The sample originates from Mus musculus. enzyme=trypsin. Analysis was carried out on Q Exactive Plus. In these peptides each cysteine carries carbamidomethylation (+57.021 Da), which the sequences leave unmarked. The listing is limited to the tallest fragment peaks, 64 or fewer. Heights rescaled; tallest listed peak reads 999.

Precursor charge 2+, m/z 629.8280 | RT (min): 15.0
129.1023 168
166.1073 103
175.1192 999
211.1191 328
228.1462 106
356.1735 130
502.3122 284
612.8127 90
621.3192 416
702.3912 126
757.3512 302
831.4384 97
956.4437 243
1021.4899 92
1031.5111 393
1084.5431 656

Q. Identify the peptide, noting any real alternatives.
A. ARAEEAEAQKR [99%]

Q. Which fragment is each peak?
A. 175.1192 (y1); 1084.5431 (b10); 621.3192 (parent-NH3 2+); 1031.5111 (y9); 211.1191 (b2-NH3); 757.3512 (b7); 502.3122 (y4); 956.4437 (b9); 702.3912 (y6); 228.1462 (b2); 831.4384 (y7)

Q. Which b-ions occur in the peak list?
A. b2, b7, b9 and b10.

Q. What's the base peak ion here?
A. The identity of the m/z 175.1192 peak is y1: the last residue (R), charge 1+.

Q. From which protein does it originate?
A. Plectin (Plec, Q9QXS1), residues 1625 to 1635.